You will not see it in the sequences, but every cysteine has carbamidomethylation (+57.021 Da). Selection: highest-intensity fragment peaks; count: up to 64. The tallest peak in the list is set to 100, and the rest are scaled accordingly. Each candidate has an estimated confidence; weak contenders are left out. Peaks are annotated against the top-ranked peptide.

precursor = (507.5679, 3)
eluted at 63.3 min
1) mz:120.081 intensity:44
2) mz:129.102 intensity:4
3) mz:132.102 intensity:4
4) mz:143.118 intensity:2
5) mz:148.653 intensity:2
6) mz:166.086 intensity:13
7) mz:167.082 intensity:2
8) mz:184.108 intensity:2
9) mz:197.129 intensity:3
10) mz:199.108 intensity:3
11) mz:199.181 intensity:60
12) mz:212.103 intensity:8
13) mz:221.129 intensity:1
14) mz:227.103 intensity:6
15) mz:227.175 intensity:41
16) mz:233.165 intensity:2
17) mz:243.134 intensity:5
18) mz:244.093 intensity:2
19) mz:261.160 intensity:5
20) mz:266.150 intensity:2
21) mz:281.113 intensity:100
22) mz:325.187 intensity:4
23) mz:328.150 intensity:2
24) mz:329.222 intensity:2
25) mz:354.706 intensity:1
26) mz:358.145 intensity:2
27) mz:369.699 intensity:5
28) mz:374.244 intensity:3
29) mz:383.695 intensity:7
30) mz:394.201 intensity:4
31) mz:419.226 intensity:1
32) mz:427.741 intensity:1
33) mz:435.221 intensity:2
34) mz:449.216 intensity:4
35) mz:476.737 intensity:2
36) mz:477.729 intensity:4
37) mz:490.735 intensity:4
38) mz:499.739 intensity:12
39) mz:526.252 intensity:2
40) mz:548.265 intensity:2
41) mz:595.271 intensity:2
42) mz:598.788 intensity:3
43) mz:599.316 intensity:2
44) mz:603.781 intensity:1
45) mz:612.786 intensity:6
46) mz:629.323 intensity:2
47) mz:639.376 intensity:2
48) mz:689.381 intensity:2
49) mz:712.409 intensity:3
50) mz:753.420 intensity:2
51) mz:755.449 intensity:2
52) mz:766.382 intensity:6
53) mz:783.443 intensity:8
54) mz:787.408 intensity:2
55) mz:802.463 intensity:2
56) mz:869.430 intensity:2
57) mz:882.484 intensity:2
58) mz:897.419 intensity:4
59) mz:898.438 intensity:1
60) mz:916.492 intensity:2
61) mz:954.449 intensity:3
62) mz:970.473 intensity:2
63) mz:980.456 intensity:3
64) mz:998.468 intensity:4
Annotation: y1+ at 166.086; b5+ at 629.323; b6+ at 766.382; b6++ at 383.695; b7+ at 897.419; b7++ at 449.216; b8+ at 998.468; b8++ at 499.739; b9++ at 548.265; b10++ at 612.786; b8-H2O+ at 980.456; b8-H2O++ at 490.735; b10-H2O++ at 603.781; a7+ at 869.430; a8+ at 970.473; TPE internal at 328.150; PEM internal at 358.145; Imm-F at 120.081
Proposed sequence: ERLETHMTPEMF
Reliability: 99%
Cleavages seen: 7 of 11
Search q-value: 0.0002
Organism: Homo sapiens

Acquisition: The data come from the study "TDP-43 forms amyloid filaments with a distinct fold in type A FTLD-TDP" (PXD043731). organism=Homo sapiens. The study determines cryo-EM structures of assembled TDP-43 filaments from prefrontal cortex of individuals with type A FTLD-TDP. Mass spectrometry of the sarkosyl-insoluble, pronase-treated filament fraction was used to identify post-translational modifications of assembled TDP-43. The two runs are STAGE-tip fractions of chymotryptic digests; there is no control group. Enzyme used for proteolysis: chymotrypsin. Acquisition details: instrument Orbitrap Eclipse, fragmentation HCD.